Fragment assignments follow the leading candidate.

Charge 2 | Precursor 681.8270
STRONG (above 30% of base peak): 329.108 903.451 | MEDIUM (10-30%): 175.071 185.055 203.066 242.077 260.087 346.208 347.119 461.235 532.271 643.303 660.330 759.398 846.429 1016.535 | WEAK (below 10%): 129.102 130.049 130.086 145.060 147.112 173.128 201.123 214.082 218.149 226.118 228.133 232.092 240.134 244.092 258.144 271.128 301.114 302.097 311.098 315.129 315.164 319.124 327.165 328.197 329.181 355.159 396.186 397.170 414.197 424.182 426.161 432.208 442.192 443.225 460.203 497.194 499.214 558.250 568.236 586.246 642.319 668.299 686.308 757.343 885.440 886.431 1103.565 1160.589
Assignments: y1 +K at 147.112; y2 +A at 218.149; y3 +Q at 346.208; y4 +D at 461.235; y5 +A at 532.271; y6 +Q at 660.330; y7 +V at 759.398; y8 +S at 846.429; y9 +G at 903.451; y10 +L at 1016.535; y11 +S at 1103.565; y12 +G at 1160.589; b2 +DS at 203.066; b3 +G at 260.087; b4 +S at 347.119; b5 +L at 460.203; y1-H2O at 129.102; y1-NH3 at 130.086; y2-NH3 at 201.123; y3-H2O at 328.197; y3-NH3 at 329.181; y4-H2O at 443.225; y6-H2O at 642.319; y6-NH3 at 643.303; y9-H2O at 885.440; y9-NH3 at 886.431; b2-H2O at 185.055; b3-H2O at 242.077; b4-H2O at 329.108; b5-H2O at 442.192; b6-H2O at 499.214; b7-H2O at 586.246; a2 at 175.071; a3 at 232.092; a4 at 319.124; a5 at 432.208; internal-SG at 145.060; internal-VQ at 228.133; internal-GSL-H2O at 240.134; internal-DQ at 244.092; internal-GSL at 258.144; internal-QAD at 315.129; internal-SVQ at 315.164; internal-VQAD at 414.197
Peptide: DSGSLGSVQADQAK
Reliability: 99%
Lower-ranked matches: none in contention
Modified residues: none; Precursor mass error: -2.1 ppm; Intensity explained: 88%; Bonds covered: 12 of 13; Source protein: Uncharacterized protein (AXG93_163s1270, A0A176VCA7); Residues: 936-949; Residues whose order the peaks leave open: D1-S2

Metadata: Sample: Marchantia polymorpha. Digested with trypsin. The peptide ions were fragmented by HCD; the mass spectrometer was Orbitrap Exploris 480.